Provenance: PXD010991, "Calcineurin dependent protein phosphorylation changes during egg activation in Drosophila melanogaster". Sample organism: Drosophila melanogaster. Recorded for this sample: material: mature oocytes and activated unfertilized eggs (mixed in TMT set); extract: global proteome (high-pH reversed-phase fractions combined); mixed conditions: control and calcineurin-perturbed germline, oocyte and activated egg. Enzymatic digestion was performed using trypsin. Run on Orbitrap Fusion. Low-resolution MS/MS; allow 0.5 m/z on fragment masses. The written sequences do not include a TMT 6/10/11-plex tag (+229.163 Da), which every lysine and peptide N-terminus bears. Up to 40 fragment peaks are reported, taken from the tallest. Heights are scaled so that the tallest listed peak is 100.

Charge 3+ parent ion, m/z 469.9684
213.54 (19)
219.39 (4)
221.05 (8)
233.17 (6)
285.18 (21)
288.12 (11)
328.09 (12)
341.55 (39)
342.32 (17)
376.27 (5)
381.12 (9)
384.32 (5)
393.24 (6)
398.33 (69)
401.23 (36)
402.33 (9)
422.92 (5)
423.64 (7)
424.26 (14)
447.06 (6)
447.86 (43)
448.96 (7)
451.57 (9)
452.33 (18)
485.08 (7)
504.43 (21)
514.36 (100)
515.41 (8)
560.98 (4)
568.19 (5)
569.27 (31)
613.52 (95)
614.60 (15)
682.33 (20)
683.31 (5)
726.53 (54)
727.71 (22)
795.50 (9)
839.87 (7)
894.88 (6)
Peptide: SHDILVLLLR [0.99]
Modifications: only the fixed ones | Chemical formula: C62[13C]4H115N16[15N]O16 | Bonds covered: 6 of 9 | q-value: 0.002 | Observed mass: 1406.883 Da | Residues the ladder does not order: S1-D3, L9-R10
Fragment ions: 285.18 = b3^2+ | 288.12 = y2 | 341.55 = b4^2+ | 384.32 = y3-17 | 398.33 = b5^2+ | 401.23 = y3 | 402.33 = y3 isotope | 447.86 = b6^2+ | 504.43 = b7^2+ | 514.36 = y4 | 515.41 = y4 isotope | 560.98 = b8^2+ | 569.27 = b3 | 613.52 = y5 | 614.60 = y5 isotope | 682.33 = b4 | 683.31 = b4 isotope | 726.53 = y6 | 727.71 = y6 isotope | 795.50 = b5